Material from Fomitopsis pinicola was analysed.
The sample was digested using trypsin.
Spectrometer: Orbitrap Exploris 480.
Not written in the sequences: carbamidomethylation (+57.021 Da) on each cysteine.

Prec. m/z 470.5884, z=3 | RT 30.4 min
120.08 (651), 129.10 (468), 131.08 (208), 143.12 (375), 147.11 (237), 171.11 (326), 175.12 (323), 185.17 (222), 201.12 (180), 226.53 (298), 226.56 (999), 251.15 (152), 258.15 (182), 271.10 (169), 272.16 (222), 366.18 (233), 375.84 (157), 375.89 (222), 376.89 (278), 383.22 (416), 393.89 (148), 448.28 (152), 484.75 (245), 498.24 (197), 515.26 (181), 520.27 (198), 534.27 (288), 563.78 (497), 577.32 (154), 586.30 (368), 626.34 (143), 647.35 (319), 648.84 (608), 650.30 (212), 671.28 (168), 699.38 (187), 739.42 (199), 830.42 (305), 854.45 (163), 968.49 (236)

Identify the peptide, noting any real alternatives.
IGLSANDLKDHAR
Confidence: confident
Other contenders: none close

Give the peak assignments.
175.12 = y1; 383.22 = y3; 498.24 = y4; 626.34 = y5; 739.42 = y6; 854.45 = y7; 968.49 = y8; 484.75 = y8++; 520.27 = y9++; 563.78 = y10++; 648.84 = y12++; 171.11 = b2; 143.12 = a2; 258.15 = internal-GLS; 272.16 = internal-LSA

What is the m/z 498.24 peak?
What appears at m/z 498.24 is y4, namely the last 4 residues (DHAR), charge 1+.